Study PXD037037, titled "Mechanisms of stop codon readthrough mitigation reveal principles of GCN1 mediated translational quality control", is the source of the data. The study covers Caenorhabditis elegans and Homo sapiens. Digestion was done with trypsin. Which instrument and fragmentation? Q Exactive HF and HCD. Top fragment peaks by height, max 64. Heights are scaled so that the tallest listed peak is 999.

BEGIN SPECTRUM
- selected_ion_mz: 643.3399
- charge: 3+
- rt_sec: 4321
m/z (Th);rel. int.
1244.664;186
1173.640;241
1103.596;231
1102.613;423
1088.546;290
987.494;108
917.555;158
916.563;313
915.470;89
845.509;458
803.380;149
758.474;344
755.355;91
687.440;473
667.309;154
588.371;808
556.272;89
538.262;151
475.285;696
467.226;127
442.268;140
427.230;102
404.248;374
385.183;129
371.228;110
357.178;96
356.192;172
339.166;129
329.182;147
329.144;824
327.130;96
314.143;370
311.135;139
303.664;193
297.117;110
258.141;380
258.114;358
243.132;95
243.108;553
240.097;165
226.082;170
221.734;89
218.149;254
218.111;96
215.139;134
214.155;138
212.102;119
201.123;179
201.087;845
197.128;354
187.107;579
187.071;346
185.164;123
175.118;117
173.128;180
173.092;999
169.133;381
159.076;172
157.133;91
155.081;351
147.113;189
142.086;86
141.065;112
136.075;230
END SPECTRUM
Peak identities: int AS-H2O 141.07; y1 147.11; int AS 159.08; a2 173.09; int GE 187.07; b2 201.09; y2-NH3 201.12; y2 218.15; int NQ 243.11; b3-H2O 311.14; int NQA 314.14; b3 329.14; int AK(+58.01)A 329.18; int QIN 356.19; y7-NH3++ 371.23; int NQAA 385.18; y3 404.25; int INQA 427.23; int LAK(+58.01)A 442.27; y4 475.29; b5-H2O 538.26; b5 556.27; y5 588.37; b6-NH3 667.31; y6 687.44; y7 758.47; y8 845.51; y11 1102.61; y12 1173.64
Peptide call: AEQINQAAGEASAVLAK(+58.01)AK
Conf.: likely
Neutral mass: 1926.998 Da